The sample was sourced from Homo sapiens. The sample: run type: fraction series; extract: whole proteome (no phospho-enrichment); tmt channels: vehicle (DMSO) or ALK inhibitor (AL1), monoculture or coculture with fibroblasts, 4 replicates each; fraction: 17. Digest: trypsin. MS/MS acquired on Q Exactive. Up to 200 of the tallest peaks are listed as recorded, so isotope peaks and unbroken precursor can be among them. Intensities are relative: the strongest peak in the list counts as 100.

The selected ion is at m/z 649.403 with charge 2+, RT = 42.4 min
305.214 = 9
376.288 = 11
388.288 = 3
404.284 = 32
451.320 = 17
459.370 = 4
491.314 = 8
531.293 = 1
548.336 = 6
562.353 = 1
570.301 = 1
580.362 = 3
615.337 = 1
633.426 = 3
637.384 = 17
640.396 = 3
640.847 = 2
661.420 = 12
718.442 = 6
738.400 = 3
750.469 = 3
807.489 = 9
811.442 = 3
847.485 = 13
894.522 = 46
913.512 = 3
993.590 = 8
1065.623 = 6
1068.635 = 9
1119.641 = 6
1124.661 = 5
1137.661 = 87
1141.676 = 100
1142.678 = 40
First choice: (+304.21)-VSGLGEK(+304.21) (99%)
Molecular formula: C45[13C]14H102N10[15N]4O17; Share of listed intensity explained: 41%; Backbone bonds with an ion: 6 of 6; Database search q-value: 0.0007; Species: Homo sapiens
Fragment ions: 894.522 [y6+] | 404.284 [b1+] | 637.384 [y3+] | 451.320 [y1+] | 847.485 [b6+] | 661.420 [b4+] | 376.288 [a1+] | 807.489 [y5+] | 305.214 [cleaved tag] | 491.314 [b2+] | 718.442 [b5+] | 548.336 [b3+] | 580.362 [y2+] | 750.469 [y4+] | 633.426 [a4+] | 640.396 [p-H2O++] | 562.353 [y2-H2O+]